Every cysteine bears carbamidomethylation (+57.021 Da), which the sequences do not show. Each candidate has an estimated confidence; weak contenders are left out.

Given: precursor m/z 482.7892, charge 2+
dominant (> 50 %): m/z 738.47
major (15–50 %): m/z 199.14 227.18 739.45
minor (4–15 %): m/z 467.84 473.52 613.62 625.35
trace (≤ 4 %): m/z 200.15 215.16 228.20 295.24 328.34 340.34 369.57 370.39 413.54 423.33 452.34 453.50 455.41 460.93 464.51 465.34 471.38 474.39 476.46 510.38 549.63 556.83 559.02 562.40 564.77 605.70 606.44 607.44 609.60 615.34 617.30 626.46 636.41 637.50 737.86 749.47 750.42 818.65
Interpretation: LIVEVYTK (confidence 35%) or LLEVISYK (confidence 20%)
The evidence is split between these peptides.
Annotation (top candidate):
- a2, 199.14
- b2, 227.18
- y6, 738.47
- y6 13C, 739.45

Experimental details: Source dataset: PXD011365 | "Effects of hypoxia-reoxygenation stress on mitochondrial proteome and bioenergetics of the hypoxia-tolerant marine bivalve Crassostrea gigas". Derived from Magallana gigas. Sample details: material: gill mitochondria; extract: phosphoprotein-enriched mitochondrial proteins. Digestion: trypsin. MS2 resolution: low (0.5 m/z tolerance).